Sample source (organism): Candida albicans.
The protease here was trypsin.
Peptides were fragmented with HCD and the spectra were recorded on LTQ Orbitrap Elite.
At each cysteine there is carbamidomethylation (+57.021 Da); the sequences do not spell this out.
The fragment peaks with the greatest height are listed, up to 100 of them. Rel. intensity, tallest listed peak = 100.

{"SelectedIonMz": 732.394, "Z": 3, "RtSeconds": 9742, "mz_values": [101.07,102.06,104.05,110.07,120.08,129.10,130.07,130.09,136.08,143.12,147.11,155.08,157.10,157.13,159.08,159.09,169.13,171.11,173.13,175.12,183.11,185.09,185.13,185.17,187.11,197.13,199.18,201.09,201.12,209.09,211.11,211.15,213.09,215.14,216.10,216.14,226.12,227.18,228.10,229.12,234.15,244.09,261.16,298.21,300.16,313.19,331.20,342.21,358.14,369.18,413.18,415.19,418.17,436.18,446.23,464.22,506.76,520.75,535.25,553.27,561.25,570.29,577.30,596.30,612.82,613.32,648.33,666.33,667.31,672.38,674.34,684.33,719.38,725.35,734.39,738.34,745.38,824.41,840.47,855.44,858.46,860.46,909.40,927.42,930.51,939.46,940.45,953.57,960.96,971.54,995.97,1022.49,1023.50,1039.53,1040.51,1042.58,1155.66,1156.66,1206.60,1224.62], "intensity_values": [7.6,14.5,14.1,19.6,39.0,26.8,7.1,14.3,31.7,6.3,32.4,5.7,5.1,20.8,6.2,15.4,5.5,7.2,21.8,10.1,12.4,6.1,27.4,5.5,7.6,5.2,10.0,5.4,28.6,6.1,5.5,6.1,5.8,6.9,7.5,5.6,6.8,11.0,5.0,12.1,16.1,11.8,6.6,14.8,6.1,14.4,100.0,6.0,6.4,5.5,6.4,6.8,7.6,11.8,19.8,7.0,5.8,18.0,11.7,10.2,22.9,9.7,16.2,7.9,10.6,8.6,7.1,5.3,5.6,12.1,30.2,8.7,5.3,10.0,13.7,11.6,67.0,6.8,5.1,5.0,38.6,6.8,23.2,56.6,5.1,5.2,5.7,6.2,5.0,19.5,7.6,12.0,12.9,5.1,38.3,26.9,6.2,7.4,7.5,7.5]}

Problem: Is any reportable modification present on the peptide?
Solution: No reportable modification.

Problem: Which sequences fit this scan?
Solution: QPGSTVNAGDILAILALDDPSK
Certainty: 0.99

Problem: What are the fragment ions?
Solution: 147.11 is y1, 234.15 is y2, 331.20 is y3, 446.23 is y4, 561.25 is y5, 674.34 is y6, 745.38 is y7, 858.46 is y8, 971.54 is y9, 1042.58 is y10, 1155.66 is y11, 226.12 is b2, 570.29 is b6, 684.33 is b7, 927.42 is b10, 1040.51 is b11, 129.10 is y1-H2O, 130.09 is y1-NH3, 216.14 is y2-H2O, 313.19 is y3-H2O, 157.10 is y3-H2O²⁺, 209.09 is b2-NH3, 553.27 is b6-NH3, 666.33 is b7-H2O, 667.31 is b7-NH3, 738.34 is b8-NH3, 1022.49 is b11-H2O, 101.07 is a1, 155.08 is internal-PG, 157.13 is internal-LA-CO, 173.13 is internal-TV-CO, 183.11 is internal-TV-H2O, 185.09 is internal-PS, 185.13 is internal-LA, 199.18 is internal-IL-CO, 201.12 is internal-TV, 213.09 is internal-DP, 227.18 is internal-IL, 229.12 is internal-DI, 244.09 is internal-AGD, 298.21 is internal-ILA, 300.16 is internal-ALD, 342.21 is internal-DIL, 358.14 is internal-NAGD, 415.19 is internal-ALDD, 1023.50 is b11-H2O 13C, 1156.66 is y11 13C

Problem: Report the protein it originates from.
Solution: Acetyl-CoA carboxylase (ACC1, A0A1D8PRR7), residues 793 to 814.